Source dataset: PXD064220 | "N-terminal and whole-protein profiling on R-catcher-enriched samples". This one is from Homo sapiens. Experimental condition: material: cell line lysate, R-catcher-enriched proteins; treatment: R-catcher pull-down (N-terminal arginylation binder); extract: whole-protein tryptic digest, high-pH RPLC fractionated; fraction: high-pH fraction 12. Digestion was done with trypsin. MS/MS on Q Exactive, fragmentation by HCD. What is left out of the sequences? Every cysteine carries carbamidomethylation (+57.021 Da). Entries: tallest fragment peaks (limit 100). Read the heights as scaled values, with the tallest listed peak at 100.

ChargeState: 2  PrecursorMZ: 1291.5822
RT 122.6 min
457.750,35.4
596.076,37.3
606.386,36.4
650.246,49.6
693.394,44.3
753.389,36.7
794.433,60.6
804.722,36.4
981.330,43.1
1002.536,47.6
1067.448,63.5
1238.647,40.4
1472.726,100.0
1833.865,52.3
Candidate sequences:
#1 SSAGAM[+15.9949]EVM[+15.9949]DVFSTDDLTGFLQTK - very likely
Precursor error: -2.5 ppm | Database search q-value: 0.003 | Organism: Homo sapiens | Observed mass: 2581.150 Da
What each peak is: 650.25 b7, 693.39 y6, 794.43 y7, 1472.73 y13, 1833.87 y16